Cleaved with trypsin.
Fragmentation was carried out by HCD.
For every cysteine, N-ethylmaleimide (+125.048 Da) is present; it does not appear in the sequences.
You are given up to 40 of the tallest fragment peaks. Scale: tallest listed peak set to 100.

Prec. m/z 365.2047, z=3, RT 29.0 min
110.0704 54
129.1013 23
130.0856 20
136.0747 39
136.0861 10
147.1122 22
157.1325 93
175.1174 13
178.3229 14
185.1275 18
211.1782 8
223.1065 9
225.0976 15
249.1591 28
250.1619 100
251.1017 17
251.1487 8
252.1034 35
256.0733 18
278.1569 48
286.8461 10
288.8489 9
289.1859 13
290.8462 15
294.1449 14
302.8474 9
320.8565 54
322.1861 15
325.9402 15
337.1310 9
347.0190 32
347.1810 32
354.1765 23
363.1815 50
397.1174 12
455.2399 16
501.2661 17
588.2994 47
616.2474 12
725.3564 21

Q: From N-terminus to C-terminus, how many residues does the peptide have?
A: The peptide is 11 residues long.

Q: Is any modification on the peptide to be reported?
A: No, none.

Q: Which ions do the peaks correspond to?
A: y1 +K = 147.1122; y3 +AA = 289.1859; y5 +PD = 501.2661; y6 +S = 588.2994; y7 +H = 725.3564; y7 2+ = 363.1815; y9 2+ +AL = 455.2399; b2 +AL = 185.1275; y1-H2O = 129.1013; y1-NH3 = 130.0856; y7-H2O 2+ = 354.1765; a2 = 157.1325; internal ALH = 322.1861; immonium H = 110.0704

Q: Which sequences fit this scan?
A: ALALHSPDAAK 0.99